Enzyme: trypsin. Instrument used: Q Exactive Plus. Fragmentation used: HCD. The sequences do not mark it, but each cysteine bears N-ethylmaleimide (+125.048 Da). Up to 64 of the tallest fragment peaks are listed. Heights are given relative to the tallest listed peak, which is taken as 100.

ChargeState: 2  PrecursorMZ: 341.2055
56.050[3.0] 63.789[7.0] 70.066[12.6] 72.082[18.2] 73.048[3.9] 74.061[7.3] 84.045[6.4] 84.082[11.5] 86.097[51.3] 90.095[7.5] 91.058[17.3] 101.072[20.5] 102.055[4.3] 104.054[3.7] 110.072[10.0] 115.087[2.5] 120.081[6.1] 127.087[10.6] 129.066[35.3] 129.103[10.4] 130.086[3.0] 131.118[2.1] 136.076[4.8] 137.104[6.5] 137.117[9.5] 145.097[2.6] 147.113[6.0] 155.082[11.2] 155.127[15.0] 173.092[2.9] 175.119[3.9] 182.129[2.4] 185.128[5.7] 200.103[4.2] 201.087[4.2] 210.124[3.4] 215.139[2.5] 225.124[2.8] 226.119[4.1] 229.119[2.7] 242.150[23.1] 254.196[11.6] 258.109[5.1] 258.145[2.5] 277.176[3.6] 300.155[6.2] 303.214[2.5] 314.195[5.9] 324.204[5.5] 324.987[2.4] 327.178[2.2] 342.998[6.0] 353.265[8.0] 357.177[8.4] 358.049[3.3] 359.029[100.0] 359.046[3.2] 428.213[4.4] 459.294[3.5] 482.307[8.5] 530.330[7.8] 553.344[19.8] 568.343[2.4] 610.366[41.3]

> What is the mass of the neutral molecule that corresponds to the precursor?
A neutral mass of 680.396 Da follows from (m/z − 1.00728) × 2.

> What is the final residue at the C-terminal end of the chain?
Lysine, symbol K.

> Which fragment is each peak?
y1+ +K(+8) at 155.127 | y2+ +V at 254.196 | y3+ +V at 353.265 | y4+ +E at 482.307 | y5+ +A at 553.344 | y5++ at 277.176 | y6+ +G at 610.366 | b2+ +AG at 129.066 | b3+ +A at 200.103 | b5+ +EV at 428.213 | y1-H2O+ at 137.117 | a2+ at 101.072 | internal-GAE at 258.109 | internal-AEV at 300.155 | internal-GAEV at 357.177 | immonium V at 72.082 | immonium E-H2O at 84.045 | immonium E at 102.055

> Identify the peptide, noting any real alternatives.
AGAEVVK(+8)
Match confidence: 99%
Lower-ranked matches: -

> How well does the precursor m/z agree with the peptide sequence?
The calculated m/z comes out at 341.2047, for an error of +2.4 ppm.